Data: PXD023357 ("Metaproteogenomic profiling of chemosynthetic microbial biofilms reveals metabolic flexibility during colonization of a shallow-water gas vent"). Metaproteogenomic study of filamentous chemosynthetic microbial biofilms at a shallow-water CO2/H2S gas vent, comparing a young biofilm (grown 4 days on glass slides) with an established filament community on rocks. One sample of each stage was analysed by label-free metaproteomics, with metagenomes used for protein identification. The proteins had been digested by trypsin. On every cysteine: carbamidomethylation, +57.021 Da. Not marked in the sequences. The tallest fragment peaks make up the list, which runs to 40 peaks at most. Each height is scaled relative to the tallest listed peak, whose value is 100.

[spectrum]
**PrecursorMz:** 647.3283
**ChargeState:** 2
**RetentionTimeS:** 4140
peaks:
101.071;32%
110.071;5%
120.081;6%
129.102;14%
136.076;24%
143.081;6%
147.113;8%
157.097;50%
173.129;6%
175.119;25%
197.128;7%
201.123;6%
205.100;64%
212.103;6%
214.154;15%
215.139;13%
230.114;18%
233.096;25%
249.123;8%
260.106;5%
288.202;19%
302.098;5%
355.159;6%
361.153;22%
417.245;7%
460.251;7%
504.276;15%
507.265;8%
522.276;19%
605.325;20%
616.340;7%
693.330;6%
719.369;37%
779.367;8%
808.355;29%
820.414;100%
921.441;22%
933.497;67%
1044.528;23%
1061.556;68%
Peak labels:
| m/z | ion |
|---|---|
| 820.414 | y7 |
| 1061.556 | y9 |
| 933.497 | y8 |
| 205.100 | a2 |
| 719.369 | y6 |
| 101.071 | imm Q |
| 233.096 | b2 |
| 175.119 | y1 |
| 1044.528 | y9-NH3 |
| 361.153 | b3 |
| 605.325 | y5 |
| 288.202 | y2 |
| 522.276 | y9-H2O(2+) |
| 504.276 | y4 |
| 215.139 | internal LT |
| 197.128 | internal LT-H2O |
| 417.245 | y3 |
| 260.106 | internal MQ |
Rank 1: TMQLTNTSELR
Est. probability: 99%
Other contenders: none in contention
Modified residues: none; Chemical formula: C52H92N16O20S; Theoretical neutral mass: 1292.6395 Da; Measured neutral mass: 1292.642 Da; Order taken from the database: T1-M2